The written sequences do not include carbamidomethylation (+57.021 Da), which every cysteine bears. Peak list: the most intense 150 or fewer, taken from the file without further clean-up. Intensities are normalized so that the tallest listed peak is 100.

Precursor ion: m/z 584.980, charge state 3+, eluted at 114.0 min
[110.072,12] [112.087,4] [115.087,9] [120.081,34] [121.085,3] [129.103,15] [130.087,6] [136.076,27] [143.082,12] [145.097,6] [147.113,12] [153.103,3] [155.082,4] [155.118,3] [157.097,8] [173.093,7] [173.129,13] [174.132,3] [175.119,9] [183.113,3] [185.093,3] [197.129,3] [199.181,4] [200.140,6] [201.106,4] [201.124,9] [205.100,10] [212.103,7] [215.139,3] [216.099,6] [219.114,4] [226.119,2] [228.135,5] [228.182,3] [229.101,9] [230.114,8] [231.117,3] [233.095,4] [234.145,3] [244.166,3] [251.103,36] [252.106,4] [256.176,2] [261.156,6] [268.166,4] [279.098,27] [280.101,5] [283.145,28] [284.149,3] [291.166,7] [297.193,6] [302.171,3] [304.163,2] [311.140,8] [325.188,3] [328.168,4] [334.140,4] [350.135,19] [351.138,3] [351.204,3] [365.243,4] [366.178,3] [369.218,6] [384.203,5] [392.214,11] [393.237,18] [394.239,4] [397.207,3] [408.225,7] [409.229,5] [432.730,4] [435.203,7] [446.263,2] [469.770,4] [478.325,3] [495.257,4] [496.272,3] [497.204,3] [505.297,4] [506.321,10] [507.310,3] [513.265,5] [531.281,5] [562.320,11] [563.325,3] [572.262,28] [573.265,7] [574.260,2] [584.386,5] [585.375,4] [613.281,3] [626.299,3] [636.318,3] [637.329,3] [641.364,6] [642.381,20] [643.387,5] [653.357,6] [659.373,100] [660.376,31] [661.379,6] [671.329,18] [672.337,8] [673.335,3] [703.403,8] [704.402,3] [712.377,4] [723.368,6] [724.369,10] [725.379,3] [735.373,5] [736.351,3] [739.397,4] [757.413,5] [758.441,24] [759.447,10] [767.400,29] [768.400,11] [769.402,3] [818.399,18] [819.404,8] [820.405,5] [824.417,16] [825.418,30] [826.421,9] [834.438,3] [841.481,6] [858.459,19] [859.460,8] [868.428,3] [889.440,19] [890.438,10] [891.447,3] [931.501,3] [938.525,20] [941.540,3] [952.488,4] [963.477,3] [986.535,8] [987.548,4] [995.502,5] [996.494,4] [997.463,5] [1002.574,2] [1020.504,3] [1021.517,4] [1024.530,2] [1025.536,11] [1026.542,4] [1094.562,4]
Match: RVHLM[Oxidation]NPMVPGLTGSK [99%]
Modified residues: oxidation on M5; Chemical formula: C75H129N23O21S2; Calculated mass: 1751.9175 Da; Intensity explained: 36%; Bond coverage: 14 of 15; Protein: Tyrosine--tRNA ligase, cytoplasmic (YARS1, P54577); Position in protein: 207-222; Organism: Homo sapiens
Assigned peaks: 110.072 [immonium H], 112.087 [immonium R-NH3], 120.081 [b2-NH3++], 129.103 [y1-H2O], 130.087 [y1-NH3], 147.113 [y1], 228.182 [a2], 234.145 [y2], 256.176 [b2], 268.166 [PGL internal], 291.166 [y3], 328.168 [PMV internal], 365.243 [a3], 384.203 [b6++], 392.214 [y4], 393.237 [b3], 394.239 [b3 isotope], 432.730 [b7++], 478.325 [a4], 505.297 [y5], 506.321 [b4], 513.265 [PGLTGS internal], 562.320 [y6], 563.325 [y6 isotope], 641.364 [y7-H2O], 653.357 [b5], 659.373 [y7], 660.376 [y7 isotope], 661.379 [y7 2nd isotope], 703.403 [b6-CH4SO], 704.402 [b6-CH4SO isotope], 723.368 [b13-NH3++], 758.441 [y8], 759.447 [y8 isotope], 767.400 [b6], 768.400 [b6 isotope], 769.402 [b6 2nd isotope], 986.535 [y10], 995.502 [b8], 1094.562 [b9]
Likely co-fragmented peptide: AASITSEVFNK [z=2] - 143.082 [b2], 230.114 [b3], 261.156 [y2], 408.225 [y3], 531.281 [b6], 824.417 [y7], 1020.504 [b10], 1024.530 [y9]

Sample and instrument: Sample organism: Homo sapiens. The sample: strain: HEK293T; material: cells; method: Q Exactive, data-dependent MS/MS. Cleaved with trypsin. Fragmentation technique: HCD.